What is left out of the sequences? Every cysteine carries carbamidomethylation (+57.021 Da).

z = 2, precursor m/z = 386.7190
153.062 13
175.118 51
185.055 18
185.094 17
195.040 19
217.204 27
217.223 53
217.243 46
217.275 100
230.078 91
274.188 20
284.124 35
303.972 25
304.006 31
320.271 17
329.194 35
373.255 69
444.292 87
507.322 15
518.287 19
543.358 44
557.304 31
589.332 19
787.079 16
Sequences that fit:
1. DNVAVVR (prob. 99%)
Calculated mass: 771.4239 Da
Bond coverage: 5 of 6
Source protein: Trifunctional enzyme subunit alpha, mitochondrial (hadhaa, A7YT47)
Organism: Danio rerio
Order not shown by the fragments: D1-N2
Peak assignments:
175.118: y1
230.078: b2
274.188: y2
373.255: y3
444.292: y4
543.358: y5

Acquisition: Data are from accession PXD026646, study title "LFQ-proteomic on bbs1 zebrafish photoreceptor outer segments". The material is from Danio rerio. Outer segments isolated from dissected retinae, sucrose gradient enrichment, iST kit digestion (trypsin), iRT spike-in; nanoLC C18 (M-Class) on Q Exactive HF-X, DDA top20 HCD, label-free quantification. Conditions of this sample: material: photoreceptor outer segments (retina); genotype: bbs1 knockout; time: adult, 5 months; extract: sucrose gradient enriched outer segments. The digestion used trypsin. MS/MS fragmentation: HCD.